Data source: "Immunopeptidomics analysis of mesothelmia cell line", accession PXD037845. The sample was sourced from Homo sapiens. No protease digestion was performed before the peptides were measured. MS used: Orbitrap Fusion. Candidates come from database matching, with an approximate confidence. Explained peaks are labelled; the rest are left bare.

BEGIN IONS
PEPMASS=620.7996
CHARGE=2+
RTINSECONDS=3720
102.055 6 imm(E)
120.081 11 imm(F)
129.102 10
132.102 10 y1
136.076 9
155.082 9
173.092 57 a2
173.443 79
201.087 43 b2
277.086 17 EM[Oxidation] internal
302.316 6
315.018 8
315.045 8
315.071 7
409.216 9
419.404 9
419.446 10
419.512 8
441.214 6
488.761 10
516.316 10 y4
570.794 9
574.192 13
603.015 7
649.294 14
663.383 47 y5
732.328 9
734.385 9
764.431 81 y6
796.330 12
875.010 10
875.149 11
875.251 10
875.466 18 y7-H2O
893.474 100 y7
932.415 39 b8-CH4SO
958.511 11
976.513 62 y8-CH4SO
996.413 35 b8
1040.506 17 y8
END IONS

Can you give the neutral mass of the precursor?
Neutral mass = 2 × (m/z − 1.00728) = 1239.585 Da.

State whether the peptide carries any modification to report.
Yes, report oxidation on M3.

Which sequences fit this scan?
AEM[Oxidation]ETFRDIL (confidence 0.99)

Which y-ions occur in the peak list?
y1, y4, y5, y6, y7 and y8.

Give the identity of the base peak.
Peak at m/z 893.474, assigned y7: the last 7 residues (ETFRDIL), charge 1+.

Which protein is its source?
Ceramide transfer protein (CERT1, Q9Y5P4), residues 162 to 171.

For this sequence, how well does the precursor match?
With a calculated m/z of 620.7975, the error comes to +3.3 ppm.